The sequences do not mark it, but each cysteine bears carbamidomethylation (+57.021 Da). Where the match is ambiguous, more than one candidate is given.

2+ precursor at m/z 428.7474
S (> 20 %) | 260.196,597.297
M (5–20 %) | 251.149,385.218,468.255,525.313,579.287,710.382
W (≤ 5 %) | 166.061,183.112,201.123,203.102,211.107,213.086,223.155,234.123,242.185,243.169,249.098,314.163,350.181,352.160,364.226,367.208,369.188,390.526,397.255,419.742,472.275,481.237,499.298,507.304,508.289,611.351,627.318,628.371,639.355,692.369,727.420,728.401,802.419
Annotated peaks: 260.20 is y2 +IK, 472.28 is y4 +PD, 628.37 is y5 +R, 364.23 is y6++ +V, 385.22 is b3 +EVR, 597.30 is b5 +PD, 710.38 is b6 +I, 242.19 is y2-H2O, 243.17 is y2-NH3, 611.35 is y5-NH3, 211.11 is b2-H2O, 367.21 is b3-H2O, 579.29 is b5-H2O, 692.37 is b6-H2O, 201.12 is a2, 419.74 is p-H2O++, 213.09 is internal PD, 369.19 is internal RPD, 468.26 is internal VRPD
First choice: EVRPDIK
Posterior probability: 0.99
Modifications: none
Molecular formula: C37H65N11O12
Monoisotopic mass: 855.4814 Da
Error: -1.4 ppm
Cleavages seen: 5 of 6
Observed mass: 855.480 Da
Order not shown by the fragments: P4-D5
Probable second peptide in the scan: LHTEYNQHIK/3 at m/z 428.22, with 251.15 is b2, 397.26 is y3, 481.24 is b4, 525.31 is y4, 639.36 is y5, 802.42 is y6

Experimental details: Species: Saccharomyces cerevisiae. The sample: strain: BY4741; material: isolated vacuoles; genotype: vps35 deletion; time: stationary phase. The protease used was trypsin. Spectra were recorded on Orbitrap Eclipse using HCD fragmentation.